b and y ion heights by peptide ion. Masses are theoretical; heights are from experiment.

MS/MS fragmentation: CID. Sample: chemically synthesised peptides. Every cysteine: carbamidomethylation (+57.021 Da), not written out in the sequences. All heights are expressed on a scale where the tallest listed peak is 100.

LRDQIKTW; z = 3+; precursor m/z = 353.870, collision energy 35
193.113 <16.3> (b3++)
205.097 <14.3> (y1)
257.143 <26.5> (b4++)
270.192 <21.4> (b2)
274.166 <10.2> (y4++)
306.145 <17.3> (y2)
313.685 <14.3> (b5++)
338.195 <3.1> (y5++)
377.732 <7.1> (b6++)
385.219 <13.3> (b3)
395.708 <22.4> (y6++)
428.256 <32.6> (b7++)
434.240 <100.0> (y3)
473.759 <34.7> (y7++)
513.278 <41.8> (b4)
547.324 <35.7> (y4)
626.362 <6.1> (b5)
754.457 <2.0> (b6)

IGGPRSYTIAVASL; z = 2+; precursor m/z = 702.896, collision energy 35
219.134 <4.0> (y2)
228.134 <1.0> (b3)
290.171 <10.0> (y3)
325.187 <2.0> (b4)
389.239 <5.0> (y4)
416.719 <1.0> (b8++)
460.277 <9.0> (y5)
473.261 <7.0> (b9++)
481.288 <5.0> (b5)
508.780 <33.0> (b10++)
540.806 <4.0> (y10++)
558.314 <84.0> (b11++)
568.320 <5.0> (b6)
573.361 <8.0> (y6)
589.332 <23.0> (y11++)
593.833 <70.0> (b12++)
617.843 <18.0> (y12++)
637.349 <100.0> (b13++)
646.354 <14.0> (y13++)
674.408 <28.0> (y7)
731.383 <10.0> (b7)
832.431 <24.0> (b8)
837.472 <9.0> (y8)
924.504 <7.0> (y9)
945.515 <35.0> (b9)
1016.552 <33.0> (b10)
1080.605 <3.0> (y10)
1115.621 <51.0> (b11)
1177.658 <3.0> (y11)
1186.658 <16.0> (b12)
1234.679 <3.0> (y12)
1291.700 <3.0> (y13)

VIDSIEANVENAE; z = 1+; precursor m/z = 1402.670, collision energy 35
528.303 <1.0> (b5)
657.345 <2.0> (b6)
675.294 <2.0> (y6)
728.383 <4.0> (b7)
746.332 <5.0> (y7)
842.425 <6.0> (b8)
875.374 <5.0> (y8)
941.494 <22.0> (b9)
988.458 <1.0> (y9)
1070.536 <11.0> (b10)
1075.490 <2.0> (y10)
1184.579 <12.0> (b11)
1255.616 <100.0> (b12)

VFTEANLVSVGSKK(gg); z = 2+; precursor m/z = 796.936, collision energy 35
247.144 <2.0> (b2)
261.156 <9.0> (y1)
348.192 <2.0> (b3)
389.251 <9.0> (y2)
409.740 <1.0> (y7++)
476.283 <10.0> (y3)
477.234 <3.0> (b4)
533.304 <57.0> (y4)
548.271 <3.0> (b5)
558.822 <3.0> (y10++)
623.344 <3.0> (y11++)
632.373 <24.0> (y5)
662.314 <5.0> (b6)
666.862 <2.0> (b13++)
673.867 <28.0> (y12++)
719.405 <100.0> (y6)
747.402 <10.0> (y13++)
775.398 <22.0> (b7)
818.473 <43.0> (y7)
874.467 <17.0> (b8)
931.557 <14.0> (y8)
961.499 <5.0> (b9)
1045.600 <20.0> (y9)
1060.567 <4.0> (b10)
1116.637 <14.0> (y10)
1117.589 <7.0> (b11)
1204.621 <1.0> (b12)
1245.680 <5.0> (y11)
1332.716 <3.0> (b13)
1346.727 <7.0> (y12)

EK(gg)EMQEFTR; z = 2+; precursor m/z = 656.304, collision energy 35
276.167 <34.0> (y2)
276.642 <2.0> (y4++)
372.188 <18.0> (b2)
423.235 <72.0> (y3)
445.190 <2.0> (b6++)
501.230 <13.0> (b3)
552.278 <79.0> (y4)
591.782 <18.0> (y8++)
632.271 <5.0> (b4)
680.336 <64.0> (y5)
760.329 <5.0> (b5)
811.377 <64.0> (y6)
889.372 <7.0> (b6)
940.419 <100.0> (y7)
1036.440 <5.0> (b7)
1137.488 <5.0> (b8)

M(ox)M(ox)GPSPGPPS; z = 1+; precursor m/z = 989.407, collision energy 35
295.078 <4.0> (b2)
300.155 <16.0> (y3)
352.100 <2.0> (b3)
357.177 <3.0> (y4)
454.230 <100.0> (y5)
536.184 <23.0> (b5)
541.262 <3.0> (y6)
633.237 <1.0> (b6)
638.314 <27.0> (y7)
690.259 <34.0> (b7)
695.336 <59.0> (y8)
787.311 <8.0> (b8)
842.371 <3.0> (y9)
884.364 <6.0> (b9)

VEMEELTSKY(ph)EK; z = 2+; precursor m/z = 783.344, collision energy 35
229.118 <4.0> (b2)
276.155 <2.0> (y2)
360.159 <4.0> (b3)
418.184 <1.0> (y6++)
474.726 <3.0> (y7++)
489.201 <6.0> (b4)
519.185 <20.0> (y3)
524.255 <2.0> (b9++)
539.247 <5.0> (y8++)
603.768 <5.0> (y9++)
618.244 <12.0> (b5)
647.280 <12.0> (y4)
669.288 <100.0> (y10++)
710.291 <8.0> (b11++)
731.328 <9.0> (b6)
733.810 <21.0> (y11++)
734.312 <55.0> (y5)
832.376 <4.0> (b7)
835.360 <44.0> (y6)
948.444 <28.0> (y7)
1047.503 <3.0> (b9)
1077.486 <13.0> (y8)
1206.529 <6.0> (y9)
1290.532 <4.0> (b10)
1337.569 <10.0> (y10)
1419.575 <19.0> (b11)

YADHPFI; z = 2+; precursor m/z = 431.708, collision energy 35
132.102 <15.0> (y1)
235.108 <37.0> (b2)
244.100 <2.0> (b4++)
257.145 <2.0> (y4++)
279.170 <8.0> (y2)
292.627 <1.0> (b5++)
314.658 <7.0> (y5++)
350.135 <6.0> (b3)
366.161 <40.0> (b6++)
376.223 <52.0> (y3)
487.194 <34.0> (b4)
513.282 <6.0> (y4)
584.246 <4.0> (b5)
628.309 <100.0> (y5)
699.346 <35.0> (y6)
731.315 <72.0> (b6)

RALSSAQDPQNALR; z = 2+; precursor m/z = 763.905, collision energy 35
620.307 <2.0> (b12++)
698.394 <100.0> (y6)
714.389 <3.0> (b7)
813.421 <4.0> (y7)
829.416 <87.0> (b8)
1352.692 <2.0> (b13)

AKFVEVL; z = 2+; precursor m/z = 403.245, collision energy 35
132.102 <25.0> (y1)
200.139 <12.0> (b2)
231.170 <19.0> (y2)
288.163 <1.0> (b5++)
337.697 <15.0> (b6++)
347.208 <4.0> (b3)
360.213 <40.0> (y3)
446.276 <53.0> (b4)
459.281 <3.0> (y4)
575.319 <29.0> (b5)
606.350 <24.0> (y5)
674.387 <100.0> (b6)

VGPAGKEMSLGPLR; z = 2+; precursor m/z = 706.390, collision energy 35
254.150 <3.0> (b3)
288.203 <1.0> (y2)
325.187 <6.0> (b4)
382.208 <8.0> (b5)
385.256 <8.0> (y3)
387.221 <3.0> (y7++)
429.213 <2.0> (b9++)
442.277 <21.0> (y4)
485.755 <11.0> (b10++)
510.303 <12.0> (b6)
514.266 <2.0> (b11++)
515.789 <4.0> (y9++)
544.300 <9.0> (y10++)
555.361 <12.0> (y5)
562.792 <2.0> (b12++)
579.819 <6.0> (y11++)
619.334 <7.0> (b13++)
628.345 <96.0> (y12++)
639.346 <13.0> (b7)
642.393 <41.0> (y6)
656.856 <100.0> (y13++)
770.387 <9.0> (b8)
773.434 <34.0> (y7)
857.419 <7.0> (b9)
902.476 <66.0> (y8)
970.503 <16.0> (b10)
1027.524 <8.0> (b11)
1030.571 <18.0> (y9)
1087.593 <39.0> (y10)
1124.577 <2.0> (b12)
1158.630 <8.0> (y11)
1237.661 <11.0> (b13)
1255.683 <7.0> (y12)

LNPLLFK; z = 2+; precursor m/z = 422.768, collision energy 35
228.134 <41.0> (b2)
294.181 <3.0> (y2)
309.205 <7.0> (y5++)
407.265 <3.0> (y3)
617.402 <100.0> (y5)
731.445 <3.0> (y6)